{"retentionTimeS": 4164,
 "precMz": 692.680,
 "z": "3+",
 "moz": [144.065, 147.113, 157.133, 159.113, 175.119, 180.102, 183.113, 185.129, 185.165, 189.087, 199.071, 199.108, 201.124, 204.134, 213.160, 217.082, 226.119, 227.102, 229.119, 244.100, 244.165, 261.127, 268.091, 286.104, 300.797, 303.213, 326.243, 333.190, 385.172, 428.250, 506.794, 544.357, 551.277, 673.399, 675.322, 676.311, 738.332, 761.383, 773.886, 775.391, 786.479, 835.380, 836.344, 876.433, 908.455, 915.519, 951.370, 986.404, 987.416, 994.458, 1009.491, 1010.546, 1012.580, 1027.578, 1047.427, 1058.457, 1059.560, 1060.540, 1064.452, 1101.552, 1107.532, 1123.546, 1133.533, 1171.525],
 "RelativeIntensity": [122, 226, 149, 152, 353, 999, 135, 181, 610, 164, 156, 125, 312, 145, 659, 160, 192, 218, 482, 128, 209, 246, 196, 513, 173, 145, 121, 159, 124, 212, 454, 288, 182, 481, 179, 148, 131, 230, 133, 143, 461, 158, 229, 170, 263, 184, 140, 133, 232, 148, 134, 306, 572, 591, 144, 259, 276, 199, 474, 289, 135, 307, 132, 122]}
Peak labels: 147.113: y(1) | 303.213: y(2) | 544.357: y(4) | 673.399: y(5) | 786.479: y(6) | 915.519: y(7) | 1012.580: y(8) | 506.794: y(8)++ | 229.119: b(2) | 835.380: b(7) | 1064.452: b(9) | 1047.427: b(9)-NH3 | 201.124: a(2)
Match: LDADKYENDPELEQIRK, probability 99%
Theoretical neutral mass: 2075.0171 Da
Explained intensity: 27%
Cleavages seen: 9 of 16
Observed mass: 2075.018 Da
Looks chimeric with: IM[+15.9949]NTFSVM[+15.9949]PSPK, 2+, precursor 692.34. Ions: 244.165: y(2) | 261.127: b(2) | 428.250: y(4) | 761.383: y(7) | 908.455: y(8) | 1123.546: y(10)

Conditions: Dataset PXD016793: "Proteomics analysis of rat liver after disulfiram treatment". Organism of origin: Rattus norvegicus. Recorded for this sample: strain: Sprague-Dawley; material: liver; treatment: disulfiram; dose: 100 mg/kg body weight; medium: standard diet; time: 12 weeks. Digestion: trypsin. Instrument = Q Exactive; fragmentation = HCD.